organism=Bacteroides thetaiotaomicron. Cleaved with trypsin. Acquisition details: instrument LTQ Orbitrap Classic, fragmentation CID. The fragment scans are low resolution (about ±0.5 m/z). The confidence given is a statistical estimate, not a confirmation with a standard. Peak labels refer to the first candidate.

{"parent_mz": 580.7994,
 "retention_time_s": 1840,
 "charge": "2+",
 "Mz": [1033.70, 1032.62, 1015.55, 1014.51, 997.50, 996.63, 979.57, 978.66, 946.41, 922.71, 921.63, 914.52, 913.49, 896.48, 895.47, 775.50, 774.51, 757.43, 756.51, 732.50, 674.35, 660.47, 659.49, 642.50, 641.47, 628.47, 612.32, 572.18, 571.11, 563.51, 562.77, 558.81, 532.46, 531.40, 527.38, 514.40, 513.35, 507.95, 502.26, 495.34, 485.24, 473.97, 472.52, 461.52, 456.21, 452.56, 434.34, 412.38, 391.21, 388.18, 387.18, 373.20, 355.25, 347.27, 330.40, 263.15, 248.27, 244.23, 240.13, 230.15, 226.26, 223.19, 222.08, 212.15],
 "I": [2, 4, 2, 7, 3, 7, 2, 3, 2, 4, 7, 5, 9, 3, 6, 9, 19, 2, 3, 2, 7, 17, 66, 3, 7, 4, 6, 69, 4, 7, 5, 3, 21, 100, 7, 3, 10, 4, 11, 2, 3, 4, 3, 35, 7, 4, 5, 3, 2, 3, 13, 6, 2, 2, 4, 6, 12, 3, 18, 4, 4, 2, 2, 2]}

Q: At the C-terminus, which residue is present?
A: Lysine (K)

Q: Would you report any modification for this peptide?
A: Yes, the following: cyclisation to pyroglutamate on the N-terminus.

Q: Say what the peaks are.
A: 248.27 y2+; 347.27 y3+; 434.34 y4+; 531.40 y5+; 659.49 y6+; 774.51 y7+; 921.63 y8+; 461.52 y8++; 240.13 b2+; 387.18 b3+; 502.26 b4+; 913.49 b8+; 1014.51 b9+; 513.35 y5-H2O+; 641.47 y6-H2O+; 756.51 y7-H2O+; 1032.62 y9-NH3+; 222.08 b2-H2O+; 223.19 b2-NH3+; 485.24 b4-NH3+; 612.32 b5-H2O+; 895.47 b8-H2O+; 996.63 b9-H2O+; 212.15 a2+; 572.18 prec-H2O++; 388.18 b3+ 13C; 532.46 y5+ 13C; 660.47 y6+ 13C; 775.50 y7+ 13C; 914.52 b8+ 13C; 922.71 y8+ 13C; 1015.55 b9+ 13C; 1033.70 y9-NH3+ 13C

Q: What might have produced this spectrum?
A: [-17.0265]-QQFDKPSVTK
Assignment confidence: almost certain

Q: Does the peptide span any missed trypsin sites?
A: No.